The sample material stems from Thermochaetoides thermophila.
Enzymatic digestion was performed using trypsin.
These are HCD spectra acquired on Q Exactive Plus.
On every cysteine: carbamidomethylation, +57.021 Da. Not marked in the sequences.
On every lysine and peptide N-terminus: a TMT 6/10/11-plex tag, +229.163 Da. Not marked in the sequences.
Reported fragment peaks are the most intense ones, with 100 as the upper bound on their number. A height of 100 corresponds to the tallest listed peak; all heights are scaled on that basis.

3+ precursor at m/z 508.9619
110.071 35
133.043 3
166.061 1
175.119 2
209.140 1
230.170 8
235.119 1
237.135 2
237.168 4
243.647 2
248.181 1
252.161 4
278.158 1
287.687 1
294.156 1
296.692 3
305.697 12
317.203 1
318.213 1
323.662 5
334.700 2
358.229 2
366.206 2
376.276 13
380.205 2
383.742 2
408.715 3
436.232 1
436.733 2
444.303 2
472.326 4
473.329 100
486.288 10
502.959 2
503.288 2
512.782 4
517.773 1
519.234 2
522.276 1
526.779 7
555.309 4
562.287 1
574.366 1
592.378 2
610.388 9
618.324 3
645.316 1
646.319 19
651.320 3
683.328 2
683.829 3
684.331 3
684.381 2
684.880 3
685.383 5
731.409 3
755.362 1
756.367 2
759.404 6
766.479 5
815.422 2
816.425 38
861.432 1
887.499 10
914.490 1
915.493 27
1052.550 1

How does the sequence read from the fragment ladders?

Taking the precursor at m/z 508.9619 with its charge of 3+, we get a neutral mass of 1523.864 Da.

In the y series, reading runs from the C-terminus and begins at water plus a proton (19.018):
y1 376.276: +357.258 = K(+229.16)
y2 473.329: +97.053 = P
y3 610.388: +137.059 = H
y 766.479: +156.091 = a gap consistent with R, or G + V
The gap from the last y ion to the whole peptide (MH+) is 758.39, which corresponds to unidentified residues

b-ion series, N-terminus onward, starting at 1.007 (a proton):
b 358.229: +357.222 = a gap consistent with Q, or A + G, after taking off the terminal +229.16
b 486.288: +128.059 = Q
b 646.319: +160.031 = C(+57.02)
b 759.404: +113.085 = L/I
b 816.425: +57.021 = G
b 915.493: +99.068 = V
b 1052.550: +137.057 = H
Last b ion to MH+ minus water: 454.31 = a gap consistent with K(+229.16) + P

Sequence with mass gaps: <gap 357.222>QCLGVHPK. Read L as L or I.

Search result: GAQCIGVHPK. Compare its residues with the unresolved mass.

357.222 = (+229.16)-GA (calculated 357.222)
Calculated mass 1523.865 Da; observed 1523.864 Da.

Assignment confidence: confident, 99%
Fragment matches: [(473.33, "y2"), (816.43, "b6"), (110.07, "imm H"), (915.49, "b7"), (646.32, "b4"), (376.28, "y1"), (305.70, "y3 2+"), (887.50, "a7"), (486.29, "b3"), (610.39, "y3"), (230.17, "intact tag"), (526.78, "b8 2+"), (759.40, "b5"), (766.48, "y5"), (237.17, "y2 2+"), (618.32, "a4"), (133.04, "imm C(cam)"), (731.41, "a5"), (592.38, "y3-H2O"), (358.23, "b2"), (237.14, "int(VH)"), (502.96, "prec-H2O 3+"), (383.74, "y5 2+"), (503.29, "prec-NH3 3+"), (1052.55, "b8"), (235.12, "int(HP)"), (294.16, "int(GVH)"), (517.77, "b8-H2O 2+"), (209.14, "int(VH-CO)")]